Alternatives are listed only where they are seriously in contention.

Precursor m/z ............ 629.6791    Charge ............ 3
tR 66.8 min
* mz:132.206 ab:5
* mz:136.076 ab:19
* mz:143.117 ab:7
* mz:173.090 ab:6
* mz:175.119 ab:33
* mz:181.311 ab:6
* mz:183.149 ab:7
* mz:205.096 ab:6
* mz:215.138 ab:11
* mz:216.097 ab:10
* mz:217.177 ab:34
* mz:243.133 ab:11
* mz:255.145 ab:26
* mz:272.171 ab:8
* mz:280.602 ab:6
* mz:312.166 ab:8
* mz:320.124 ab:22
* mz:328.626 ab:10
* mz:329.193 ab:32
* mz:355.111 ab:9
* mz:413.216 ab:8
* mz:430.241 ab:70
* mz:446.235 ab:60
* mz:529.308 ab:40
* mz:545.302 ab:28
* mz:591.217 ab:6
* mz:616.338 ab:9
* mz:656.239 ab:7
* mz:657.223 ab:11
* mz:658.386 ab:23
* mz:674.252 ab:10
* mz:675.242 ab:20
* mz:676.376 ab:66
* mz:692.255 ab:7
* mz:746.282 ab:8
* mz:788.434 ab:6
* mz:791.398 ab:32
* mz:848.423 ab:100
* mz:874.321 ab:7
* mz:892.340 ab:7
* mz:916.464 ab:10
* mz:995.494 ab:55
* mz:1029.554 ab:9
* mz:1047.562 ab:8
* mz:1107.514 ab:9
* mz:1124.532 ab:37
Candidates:
1. KMLDKIELEEIVPSSR (0.90)
Molecular formula: C82H143N21O27S | Calculated mass: 1886.0183 Da | Mass error: -1.5 ppm | Matched intensity: 17% | Bonds covered: 6 of 15 | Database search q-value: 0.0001 | Protein: ATP-binding cassette domain-containing protein (IGS65_007565, A0AAX1K2G8) | Protein positions: 287-302 | Observed mass: 1886.015 Da | Order not fixed by the main ion series: K1-E7, P13-S15
Peak annotations:
* 446.235 = y4
* 175.119 = y1
* 545.302 = y5
* 658.386 = y6
* 916.464 = y8
* 1029.554 = y9

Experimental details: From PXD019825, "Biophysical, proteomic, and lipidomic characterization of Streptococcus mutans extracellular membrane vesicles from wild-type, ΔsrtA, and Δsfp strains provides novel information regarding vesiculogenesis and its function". organism=Streptococcus mutans serotype C. Sample conditions: material: cytoplasmic membrane; medium: Terleckyj defined medium; genotype: srtA deletion. The digestion used trypsin. Source instrument: Q Exactive HF.